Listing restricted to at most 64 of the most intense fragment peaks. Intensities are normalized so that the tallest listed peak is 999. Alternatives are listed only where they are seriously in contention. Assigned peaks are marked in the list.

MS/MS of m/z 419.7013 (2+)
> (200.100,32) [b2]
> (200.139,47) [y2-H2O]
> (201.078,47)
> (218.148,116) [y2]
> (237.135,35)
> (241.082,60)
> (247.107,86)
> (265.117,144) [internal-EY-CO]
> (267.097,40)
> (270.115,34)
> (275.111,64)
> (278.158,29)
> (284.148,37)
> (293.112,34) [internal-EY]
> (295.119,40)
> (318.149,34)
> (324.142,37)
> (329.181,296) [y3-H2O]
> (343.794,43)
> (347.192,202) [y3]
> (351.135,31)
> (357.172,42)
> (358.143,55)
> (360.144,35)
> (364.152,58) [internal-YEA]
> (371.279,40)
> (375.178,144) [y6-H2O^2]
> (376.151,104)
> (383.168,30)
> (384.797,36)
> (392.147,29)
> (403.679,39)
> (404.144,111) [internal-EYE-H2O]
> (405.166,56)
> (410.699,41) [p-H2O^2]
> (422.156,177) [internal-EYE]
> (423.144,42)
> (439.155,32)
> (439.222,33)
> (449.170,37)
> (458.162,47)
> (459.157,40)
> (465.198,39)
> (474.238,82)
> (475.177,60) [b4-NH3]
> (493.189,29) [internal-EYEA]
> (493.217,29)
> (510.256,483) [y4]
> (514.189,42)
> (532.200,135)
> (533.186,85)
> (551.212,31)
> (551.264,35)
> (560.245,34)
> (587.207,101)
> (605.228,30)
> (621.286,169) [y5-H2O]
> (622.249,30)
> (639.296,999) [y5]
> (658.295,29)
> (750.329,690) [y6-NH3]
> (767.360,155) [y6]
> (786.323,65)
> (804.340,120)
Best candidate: AQEYEAK
Chance of being right: 99%
PTMs: none
Molecular formula: C36H55N9O14
Mass error: +1.4 ppm
Intensity explained: 64%
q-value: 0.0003
Protein: CarD-family transcriptional regulator (CCNA_00690, A0A0H3C7K7)
Taxon: Caulobacter vibrioides

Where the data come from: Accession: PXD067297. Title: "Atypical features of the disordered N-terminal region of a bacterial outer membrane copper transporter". The sample was sourced from Caulobacter vibrioides NA1000. Experimental condition: strain: NA1000; medium: PYE. The digesting enzyme was trypsin. Recorded on timsTOF Pro.